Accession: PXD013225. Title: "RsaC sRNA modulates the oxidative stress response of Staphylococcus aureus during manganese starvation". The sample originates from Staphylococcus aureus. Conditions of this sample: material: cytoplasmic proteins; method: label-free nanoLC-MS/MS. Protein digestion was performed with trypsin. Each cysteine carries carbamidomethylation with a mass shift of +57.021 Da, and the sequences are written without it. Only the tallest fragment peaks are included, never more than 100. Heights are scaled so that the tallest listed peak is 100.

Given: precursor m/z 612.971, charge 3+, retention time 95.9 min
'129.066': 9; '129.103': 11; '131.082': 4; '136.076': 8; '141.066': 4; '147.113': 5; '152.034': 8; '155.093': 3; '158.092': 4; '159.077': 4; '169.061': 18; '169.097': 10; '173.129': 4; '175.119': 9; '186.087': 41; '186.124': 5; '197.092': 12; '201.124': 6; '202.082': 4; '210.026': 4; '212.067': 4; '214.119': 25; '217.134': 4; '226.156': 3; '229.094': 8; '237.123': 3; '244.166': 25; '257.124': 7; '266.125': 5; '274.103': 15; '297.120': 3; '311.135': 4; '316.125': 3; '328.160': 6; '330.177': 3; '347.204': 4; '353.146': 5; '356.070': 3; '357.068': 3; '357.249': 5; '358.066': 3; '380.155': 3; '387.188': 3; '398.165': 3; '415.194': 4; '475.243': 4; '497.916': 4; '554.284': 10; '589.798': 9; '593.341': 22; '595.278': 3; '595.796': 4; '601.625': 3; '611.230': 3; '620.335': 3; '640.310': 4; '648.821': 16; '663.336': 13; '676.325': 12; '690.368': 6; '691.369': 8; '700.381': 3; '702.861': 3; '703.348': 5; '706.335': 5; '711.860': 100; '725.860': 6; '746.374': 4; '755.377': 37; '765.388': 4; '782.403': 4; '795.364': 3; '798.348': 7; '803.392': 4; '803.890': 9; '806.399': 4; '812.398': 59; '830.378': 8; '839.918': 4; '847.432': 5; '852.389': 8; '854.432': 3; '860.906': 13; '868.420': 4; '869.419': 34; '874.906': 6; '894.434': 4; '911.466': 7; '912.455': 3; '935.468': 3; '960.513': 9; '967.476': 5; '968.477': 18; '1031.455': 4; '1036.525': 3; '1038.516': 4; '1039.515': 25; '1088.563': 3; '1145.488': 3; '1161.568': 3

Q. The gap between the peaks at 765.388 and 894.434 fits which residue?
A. Spacing 129.046 -> glutamate (E), residue mass 129.043.

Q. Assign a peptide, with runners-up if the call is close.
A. VNNSPFAGREGDFVTAR
Probability: 0.99

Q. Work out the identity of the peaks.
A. 175.119 (y1) | 347.204 (y3) | 593.341 (y5) | 765.388 (y7) | 894.434 (y8) | 554.284 (y10++) | 589.798 (y11++) | 663.336 (y12++) | 711.860 (y13++) | 755.377 (y14++) | 812.398 (y15++) | 869.419 (y16++) | 214.119 (b2) | 328.160 (b3) | 415.194 (b4) | 158.092 (y1-NH3) | 330.177 (y3-NH3) | 1161.568 (y11-NH3) | 702.861 (y13-H2O++) | 703.348 (y13-NH3++) | 746.374 (y14-H2O++) | 803.392 (y15-H2O++) | 803.890 (y15-NH3++) | 860.906 (y16-NH3++) | 197.092 (b2-NH3) | 311.135 (b3-NH3) | 398.165 (b4-NH3) | 186.124 (a2) | 129.066 (AG internal) | 173.129 (VT-CO internal) | 201.124 (VT internal) | 202.082 (NS internal) | 229.094 (NN internal) | 316.125 (NNS internal)
Further peaks fit a co-eluting peptide: GQAGGYAMMLPK, charge 2, m/z 612.30; its peaks: 147.113 (y1) | 186.087 (b2) | 244.166 (y2) | 257.124 (b3) | 357.249 (y3) | 690.368 (y6) | 967.476 (y9) | 1038.516 (y10)